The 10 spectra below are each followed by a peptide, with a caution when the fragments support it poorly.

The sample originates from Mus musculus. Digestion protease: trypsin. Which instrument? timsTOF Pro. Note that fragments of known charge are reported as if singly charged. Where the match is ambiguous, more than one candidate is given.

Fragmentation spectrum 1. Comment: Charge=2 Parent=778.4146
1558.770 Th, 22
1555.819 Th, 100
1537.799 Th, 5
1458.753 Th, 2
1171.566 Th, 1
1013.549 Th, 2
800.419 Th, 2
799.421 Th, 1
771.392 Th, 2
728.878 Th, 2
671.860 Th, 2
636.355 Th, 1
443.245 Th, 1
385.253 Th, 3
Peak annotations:
* 1555.819 = precursor
* 385.253 = y3
* 1013.549 = y7
* 728.878 = y11++
* 671.860 = y10++
* 1171.566 = b9
* 799.421 = y6
* 636.355 = y5
Interpretation: VNESIK[+86.0368]YNHPLR (prob. 40%)

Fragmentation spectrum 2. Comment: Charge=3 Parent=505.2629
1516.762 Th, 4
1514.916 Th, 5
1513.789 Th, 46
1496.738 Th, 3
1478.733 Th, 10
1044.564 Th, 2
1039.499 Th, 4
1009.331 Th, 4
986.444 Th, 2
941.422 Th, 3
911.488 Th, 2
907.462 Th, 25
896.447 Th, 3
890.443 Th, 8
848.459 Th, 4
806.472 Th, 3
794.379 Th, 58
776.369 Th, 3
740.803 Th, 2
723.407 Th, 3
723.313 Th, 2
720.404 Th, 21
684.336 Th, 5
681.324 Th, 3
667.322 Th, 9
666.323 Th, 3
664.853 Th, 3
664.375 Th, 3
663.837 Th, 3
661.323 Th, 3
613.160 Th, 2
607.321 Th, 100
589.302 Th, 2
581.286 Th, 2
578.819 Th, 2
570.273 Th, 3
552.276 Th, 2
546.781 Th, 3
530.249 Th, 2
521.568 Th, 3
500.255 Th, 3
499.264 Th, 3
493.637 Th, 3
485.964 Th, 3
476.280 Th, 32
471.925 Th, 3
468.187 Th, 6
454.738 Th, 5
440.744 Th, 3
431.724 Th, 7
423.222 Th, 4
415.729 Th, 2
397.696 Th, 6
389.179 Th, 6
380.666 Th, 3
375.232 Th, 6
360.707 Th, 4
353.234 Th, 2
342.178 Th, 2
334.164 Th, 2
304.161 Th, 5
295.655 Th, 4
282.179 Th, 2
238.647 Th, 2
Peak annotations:
* 607.321 = y4
* 794.379 = b7
* 476.280 = y3
* 907.462 = b8
* 720.404 = y5
* 890.443 = b8-NH3
* 375.232 = y2
* 389.179 = b7-NH3++
* 397.696 = b7++
* 304.161 = y4++
* 360.707 = y5++
* 848.459 = y6
* 295.655 = y4-NH3++
* 570.273 = b10++
* 666.323 = b6
* 661.323 = b11-H2O++
* 499.264 = precursor-H2O+++
* 776.369 = b7-H2O
* 238.647 = y3++
* 581.286 = y9-NH3++
* 415.729 = y6-H2O++
* 589.302 = y4-H2O
Interpretation: VVHSQDQIMTK[+72.0211]R (prob. 40%)

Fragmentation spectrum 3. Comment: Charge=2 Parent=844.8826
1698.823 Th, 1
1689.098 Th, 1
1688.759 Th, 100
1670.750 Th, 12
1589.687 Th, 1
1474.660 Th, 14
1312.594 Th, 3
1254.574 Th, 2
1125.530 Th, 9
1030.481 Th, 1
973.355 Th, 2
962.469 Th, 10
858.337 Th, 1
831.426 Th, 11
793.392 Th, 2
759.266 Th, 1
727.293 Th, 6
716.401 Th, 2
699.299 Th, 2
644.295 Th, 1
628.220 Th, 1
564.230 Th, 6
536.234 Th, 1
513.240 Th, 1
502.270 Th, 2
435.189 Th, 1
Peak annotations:
* 1688.759 = precursor
* 1474.660 = y11
* 831.426 = y6
* 962.469 = y7
* 1125.530 = y8
* 564.230 = b5
* 727.293 = b6
* 1254.574 = y9
* 973.355 = b8
* 716.401 = y5
* 699.299 = a6
* 502.270 = y4
* 435.189 = b4
* 1589.687 = y12
* 858.337 = b7
* 536.234 = a5
Interpretation: VDYGEYMDK[+86.0368]NNVR (prob. 90%)
PTMs: hydroxyisobutyrylation on K9
Molecular formula: C72H109N19O26S
Species: Mus musculus
Residues whose order the peaks leave open: Y3-G4, N10-R13

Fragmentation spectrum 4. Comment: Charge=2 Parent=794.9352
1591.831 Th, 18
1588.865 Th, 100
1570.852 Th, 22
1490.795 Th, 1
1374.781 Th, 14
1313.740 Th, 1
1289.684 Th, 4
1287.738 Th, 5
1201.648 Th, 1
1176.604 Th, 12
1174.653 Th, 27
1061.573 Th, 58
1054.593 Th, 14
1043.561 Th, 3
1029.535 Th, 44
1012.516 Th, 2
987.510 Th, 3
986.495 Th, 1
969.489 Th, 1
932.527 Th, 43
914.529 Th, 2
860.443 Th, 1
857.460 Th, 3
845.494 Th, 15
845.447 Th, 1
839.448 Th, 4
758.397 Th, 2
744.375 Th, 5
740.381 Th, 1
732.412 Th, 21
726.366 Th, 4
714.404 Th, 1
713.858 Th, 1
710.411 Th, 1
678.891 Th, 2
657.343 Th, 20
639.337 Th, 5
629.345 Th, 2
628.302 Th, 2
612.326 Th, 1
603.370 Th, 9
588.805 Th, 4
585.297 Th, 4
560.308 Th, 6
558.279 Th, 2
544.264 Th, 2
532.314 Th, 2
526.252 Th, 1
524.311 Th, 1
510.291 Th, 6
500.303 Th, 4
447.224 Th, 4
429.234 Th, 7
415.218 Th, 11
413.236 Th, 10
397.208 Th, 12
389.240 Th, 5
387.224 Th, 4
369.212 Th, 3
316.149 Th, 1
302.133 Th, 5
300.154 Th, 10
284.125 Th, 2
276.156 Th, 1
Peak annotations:
* 1588.865 = precursor
* 1061.573 = y8
* 932.527 = y7
* 1174.653 = y9
* 732.412 = y5
* 657.343 = b6
* 845.494 = y6
* 1374.781 = y11
* 397.208 = b4-H2O
* 415.218 = b4
* 603.370 = y4
* 429.234 = int. DSLL
* 510.291 = b5-H2O
* 302.133 = b3
* 639.337 = b6-H2O
* 744.375 = b7
* 1287.738 = y10
* 389.240 = y3
* 726.366 = b7-H2O
* 387.224 = a4
* 839.448 = b8-H2O
* 857.460 = b8
* 1043.561 = y8-H2O
* 678.891 = y11-H2O++
* 284.125 = b3-H2O
* 629.345 = a6
* 316.149 = int. DSL
* 714.404 = y5-H2O
* 276.156 = y2
* 986.495 = b9
Interpretation: VDSLLESLEK[+86.0368]IEK (prob. 90%)
PTMs: hydroxyisobutyrylation on K10
Molecular formula: C70H121N15O26
Species: Mus musculus
Residues whose order the peaks leave open: V1-D2, E12-K13

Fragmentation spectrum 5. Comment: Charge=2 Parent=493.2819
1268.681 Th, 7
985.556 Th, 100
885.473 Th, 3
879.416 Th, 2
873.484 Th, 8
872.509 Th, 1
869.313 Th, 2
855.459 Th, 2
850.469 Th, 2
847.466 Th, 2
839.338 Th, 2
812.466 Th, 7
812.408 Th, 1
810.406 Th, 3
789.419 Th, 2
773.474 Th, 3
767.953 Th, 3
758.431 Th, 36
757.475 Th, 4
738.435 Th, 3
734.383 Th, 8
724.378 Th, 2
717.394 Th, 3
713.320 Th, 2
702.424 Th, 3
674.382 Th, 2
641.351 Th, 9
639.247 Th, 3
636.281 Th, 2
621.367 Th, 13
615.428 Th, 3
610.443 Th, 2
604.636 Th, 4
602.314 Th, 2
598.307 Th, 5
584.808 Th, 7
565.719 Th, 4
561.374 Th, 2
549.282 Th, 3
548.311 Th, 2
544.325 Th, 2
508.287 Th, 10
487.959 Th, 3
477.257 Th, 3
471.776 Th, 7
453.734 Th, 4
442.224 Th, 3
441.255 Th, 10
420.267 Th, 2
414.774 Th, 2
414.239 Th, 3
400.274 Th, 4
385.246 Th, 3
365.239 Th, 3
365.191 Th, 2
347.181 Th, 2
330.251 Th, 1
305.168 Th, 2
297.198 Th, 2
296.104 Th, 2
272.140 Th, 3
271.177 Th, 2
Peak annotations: none
Interpretation: not identified

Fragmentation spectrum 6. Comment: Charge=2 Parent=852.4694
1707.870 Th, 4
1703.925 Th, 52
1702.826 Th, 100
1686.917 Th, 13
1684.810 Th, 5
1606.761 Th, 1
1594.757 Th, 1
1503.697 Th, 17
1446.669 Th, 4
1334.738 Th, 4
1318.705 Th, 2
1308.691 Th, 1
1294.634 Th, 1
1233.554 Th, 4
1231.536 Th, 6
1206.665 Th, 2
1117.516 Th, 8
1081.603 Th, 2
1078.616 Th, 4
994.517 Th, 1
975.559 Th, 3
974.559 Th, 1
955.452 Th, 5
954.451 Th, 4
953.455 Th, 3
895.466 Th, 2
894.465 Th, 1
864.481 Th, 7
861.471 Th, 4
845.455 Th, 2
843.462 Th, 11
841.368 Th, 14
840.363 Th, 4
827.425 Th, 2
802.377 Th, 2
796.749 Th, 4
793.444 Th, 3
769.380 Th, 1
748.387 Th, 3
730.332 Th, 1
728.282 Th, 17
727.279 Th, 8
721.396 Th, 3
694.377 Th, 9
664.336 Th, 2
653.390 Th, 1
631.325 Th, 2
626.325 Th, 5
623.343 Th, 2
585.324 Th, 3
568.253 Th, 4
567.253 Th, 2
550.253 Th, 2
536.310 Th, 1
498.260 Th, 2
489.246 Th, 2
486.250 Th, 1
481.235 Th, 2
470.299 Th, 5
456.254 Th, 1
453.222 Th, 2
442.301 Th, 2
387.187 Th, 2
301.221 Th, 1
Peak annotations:
* 1703.925 = precursor
* 843.462 = precursor-H2O++
* 694.377 = y6
* 864.481 = y8
* 626.325 = b5
* 1078.616 = y9
* 1334.738 = y11
* 793.444 = y7
* 498.260 = b4
* 1081.603 = b9
* 481.235 = b4-NH3
* 623.343 = y5
* 1206.665 = y10
* 894.465 = b7-NH3
* 536.310 = y4
* 456.254 = b7++
Interpretation: QQLQQK[+86.0368]AVASEIFK (prob. 40%)

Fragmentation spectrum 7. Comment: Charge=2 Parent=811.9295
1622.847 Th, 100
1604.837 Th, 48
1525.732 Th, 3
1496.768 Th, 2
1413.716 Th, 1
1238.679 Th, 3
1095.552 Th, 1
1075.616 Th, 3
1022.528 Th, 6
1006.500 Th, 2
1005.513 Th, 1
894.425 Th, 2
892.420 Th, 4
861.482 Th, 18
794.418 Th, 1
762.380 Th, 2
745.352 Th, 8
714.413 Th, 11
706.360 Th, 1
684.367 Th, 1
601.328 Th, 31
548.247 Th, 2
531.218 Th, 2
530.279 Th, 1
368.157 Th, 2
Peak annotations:
* 1622.847 = precursor
* 601.328 = y5
* 861.482 = y7
* 714.413 = y6
* 745.352 = b5-NH3
* 1022.528 = b7
* 892.420 = b6-NH3
* 1238.679 = y9
* 1075.616 = y8
* 548.247 = b4
* 762.380 = b5
* 531.218 = b4-NH3
* 368.157 = b3-NH3
* 1005.513 = b7-NH3
Interpretation: QQQYK[+86.0368]FLPSELR (prob. 40%)

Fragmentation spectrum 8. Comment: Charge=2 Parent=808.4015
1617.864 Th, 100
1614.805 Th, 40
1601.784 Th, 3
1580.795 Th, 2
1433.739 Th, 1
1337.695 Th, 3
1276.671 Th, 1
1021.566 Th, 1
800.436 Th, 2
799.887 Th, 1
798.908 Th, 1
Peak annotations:
* 1337.695 = y12
* 1021.566 = y8
* 799.887 = precursor-NH3++
Interpretation: DYTSGAM[+15.9949]LTGELK[+86.0368]K (prob. 25%) / DYTSGAM[+15.9949]LTGELKK[+86.0368] (prob. 10%)

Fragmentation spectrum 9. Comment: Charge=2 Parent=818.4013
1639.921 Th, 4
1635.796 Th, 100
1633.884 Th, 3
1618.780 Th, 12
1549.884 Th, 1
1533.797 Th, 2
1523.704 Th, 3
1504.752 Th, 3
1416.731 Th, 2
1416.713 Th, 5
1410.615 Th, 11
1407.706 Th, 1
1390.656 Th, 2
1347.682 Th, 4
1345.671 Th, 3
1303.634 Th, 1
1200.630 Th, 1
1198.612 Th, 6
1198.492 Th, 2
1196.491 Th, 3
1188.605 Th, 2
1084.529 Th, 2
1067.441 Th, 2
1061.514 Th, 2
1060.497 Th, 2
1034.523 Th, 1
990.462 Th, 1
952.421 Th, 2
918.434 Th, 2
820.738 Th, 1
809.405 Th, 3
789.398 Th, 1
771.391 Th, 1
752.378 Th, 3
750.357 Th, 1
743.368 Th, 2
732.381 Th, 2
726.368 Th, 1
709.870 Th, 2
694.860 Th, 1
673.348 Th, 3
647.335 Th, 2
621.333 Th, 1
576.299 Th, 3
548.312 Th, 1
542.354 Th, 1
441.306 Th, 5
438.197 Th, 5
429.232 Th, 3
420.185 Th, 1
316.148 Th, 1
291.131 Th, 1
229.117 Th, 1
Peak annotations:
* 1635.796 = precursor
* 1198.612 = b10
* 1416.713 = b12
* 438.197 = y4
* 809.405 = precursor-H2O++
* 429.232 = b3
* 673.348 = b11++
* 576.299 = b4
* 752.378 = b13++
* 1345.671 = b11
* 1060.497 = y10
* 647.335 = b5
* 1390.656 = y12-NH3
* 918.434 = y8
* 743.368 = b13-H2O++
* 420.185 = y4-H2O
* 771.391 = y7-H2O
* 291.131 = y3
* 229.117 = b2
* 789.398 = y7
* 1407.706 = y12
Interpretation: LDK[+72.0211]FAAEHTIFASN (prob. 90%)
PTMs: lactylation on K3
Molecular formula: C74H110N18O24
Species: Mus musculus
Residues whose order the peaks leave open: L1-D2, H8-I10

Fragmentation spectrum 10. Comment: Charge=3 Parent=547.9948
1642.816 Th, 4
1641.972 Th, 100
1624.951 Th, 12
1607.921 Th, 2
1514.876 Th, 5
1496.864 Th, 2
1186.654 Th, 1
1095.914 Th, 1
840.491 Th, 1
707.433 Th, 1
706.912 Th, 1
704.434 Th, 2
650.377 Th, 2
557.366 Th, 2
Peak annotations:
* 1641.972 = precursor
* 650.377 = y10++
* 1496.864 = y12-NH3
* 557.366 = b5
* 704.434 = b6
* 706.912 = y11++
* 1186.654 = y9
Interpretation: KTLITFVNK[+86.0368]HLNK (prob. 30%) / KTLITFVNKHLNK[+86.0368] (prob. 10%)